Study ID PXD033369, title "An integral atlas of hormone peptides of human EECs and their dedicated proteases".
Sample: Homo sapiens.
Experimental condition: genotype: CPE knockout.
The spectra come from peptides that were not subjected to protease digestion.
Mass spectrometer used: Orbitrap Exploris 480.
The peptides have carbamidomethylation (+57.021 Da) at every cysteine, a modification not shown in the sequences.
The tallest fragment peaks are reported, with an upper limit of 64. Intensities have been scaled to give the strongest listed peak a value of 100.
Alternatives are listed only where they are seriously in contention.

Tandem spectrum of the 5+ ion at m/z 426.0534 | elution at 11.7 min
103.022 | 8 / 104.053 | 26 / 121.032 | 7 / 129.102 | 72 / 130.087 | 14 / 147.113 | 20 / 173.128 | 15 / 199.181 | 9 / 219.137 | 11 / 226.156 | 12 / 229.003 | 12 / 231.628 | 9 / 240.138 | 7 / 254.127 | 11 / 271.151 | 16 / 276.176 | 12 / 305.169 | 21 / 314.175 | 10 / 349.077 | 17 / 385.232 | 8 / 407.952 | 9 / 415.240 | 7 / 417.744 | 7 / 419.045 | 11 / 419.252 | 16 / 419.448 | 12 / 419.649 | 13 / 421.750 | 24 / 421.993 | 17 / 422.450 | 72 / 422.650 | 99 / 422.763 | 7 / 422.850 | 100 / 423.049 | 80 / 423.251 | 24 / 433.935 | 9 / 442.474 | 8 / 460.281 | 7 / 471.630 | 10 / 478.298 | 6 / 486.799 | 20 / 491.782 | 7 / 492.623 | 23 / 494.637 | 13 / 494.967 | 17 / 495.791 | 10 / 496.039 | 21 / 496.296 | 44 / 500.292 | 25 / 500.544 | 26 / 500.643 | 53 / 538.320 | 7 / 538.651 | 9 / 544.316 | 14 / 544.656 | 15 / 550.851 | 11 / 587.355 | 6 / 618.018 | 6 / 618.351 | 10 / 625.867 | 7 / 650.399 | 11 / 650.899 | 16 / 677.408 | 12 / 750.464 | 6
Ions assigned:
147.113  y(1) +K
486.799  y(8)^2
550.851  y(9)^2 +K
650.399  y(11)^2 +AQ
433.935  y(11)^3
471.630  y(12)^3 +L
750.464  y(13)^2 +S
500.643  y(13)^3
544.316  y(14)^3 +M
271.151  b(2) +NR
496.296  b(4) +PK
314.175  b(5)^2 +M
618.018  b(16)^3
129.102  y(1)-H2O
130.087  y(1)-NH3
254.127  b(2)-NH3
478.298  b(4)-H2O
240.138  b(4)-NH3^2
305.169  b(5)-H2O^2
422.450  p-H2O^5
422.650  p-NH3^5
104.053  M immonium
422.850  p-NH3^5 isotope
423.049  p-NH3^5 2nd isotope
423.251  p-NH3^5 3rd isotope
618.351  b(16)^3 isotope
650.899  y(11)^2 isotope
Peptide call: NRPKMSLAQKKDRVAQKK
Reliability: confident, 99%
Mods: none
Chemical formula: C90H164N32O25S
Bonds covered: 9 of 17
Protein: Large ribosomal subunit protein uL18 (RPL5, P46777)
Location: 267-284
Precursor neutral mass: 2125.231 Da